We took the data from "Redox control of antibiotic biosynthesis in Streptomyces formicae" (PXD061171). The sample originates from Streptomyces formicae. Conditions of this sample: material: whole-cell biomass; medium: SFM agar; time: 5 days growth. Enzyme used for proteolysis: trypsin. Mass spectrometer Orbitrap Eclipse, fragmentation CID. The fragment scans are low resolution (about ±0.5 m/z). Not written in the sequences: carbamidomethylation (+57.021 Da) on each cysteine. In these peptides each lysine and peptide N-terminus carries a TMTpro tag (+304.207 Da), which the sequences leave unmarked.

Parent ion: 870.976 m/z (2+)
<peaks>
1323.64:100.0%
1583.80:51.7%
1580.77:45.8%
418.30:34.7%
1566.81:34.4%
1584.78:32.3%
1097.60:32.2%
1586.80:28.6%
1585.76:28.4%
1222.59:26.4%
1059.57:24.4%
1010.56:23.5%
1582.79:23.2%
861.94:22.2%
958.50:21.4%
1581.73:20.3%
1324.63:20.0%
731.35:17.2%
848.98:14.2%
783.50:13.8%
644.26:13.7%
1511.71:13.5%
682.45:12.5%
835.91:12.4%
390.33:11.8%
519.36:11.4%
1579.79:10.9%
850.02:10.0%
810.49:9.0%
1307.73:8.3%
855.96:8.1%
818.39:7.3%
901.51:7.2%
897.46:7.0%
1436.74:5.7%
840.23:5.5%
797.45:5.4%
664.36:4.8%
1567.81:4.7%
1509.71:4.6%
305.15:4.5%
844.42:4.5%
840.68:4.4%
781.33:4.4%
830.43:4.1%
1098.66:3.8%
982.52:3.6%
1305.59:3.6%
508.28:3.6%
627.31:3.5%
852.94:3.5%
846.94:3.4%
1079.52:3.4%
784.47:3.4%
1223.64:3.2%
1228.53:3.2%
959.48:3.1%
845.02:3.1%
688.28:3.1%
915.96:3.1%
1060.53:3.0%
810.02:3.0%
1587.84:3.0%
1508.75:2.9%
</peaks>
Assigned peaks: y6 at 644.26; y7 +S at 731.35; y8 +I at 844.42; y9 +G at 901.51; y10 +G at 958.50; y11 +T at 1059.57; y12 +Y at 1222.59; y13 +T at 1323.64; b1 +I at 418.30; b2 +T at 519.36; b3 +Y at 682.45; b4 +T at 783.50; b6 +GG at 897.46; b7 +I at 1010.56; b8 +S at 1097.60; b10 +PL at 1307.73; b13 +GSD at 1566.81; y6-NH3 at 627.31; y13-H2O at 1305.59; b3-H2O at 664.36; b8-H2O at 1079.52; a1 at 390.33; a7 at 982.52; p-H2O++ at 861.94; b4 M+1 at 784.47; y10 M+1 at 959.48; y11 M+1 at 1060.53; b8 M+1 at 1098.66; y12 M+1 at 1223.64; y13 M+1 at 1324.63; b13 M+1 at 1567.81
Suggested sequence: ITYTGGISPLGSDR - confident, 99%
Molecular formula: C70[13C]7H126N18[15N]2O25
Monoisotopic mass: 1739.9379 Da
Intensity explained: 56%
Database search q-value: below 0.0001
Protein match: aminodeoxychorismate lyase (KY5_1331c, A0A291Q3R9)
Precursor neutral mass: 1739.937 Da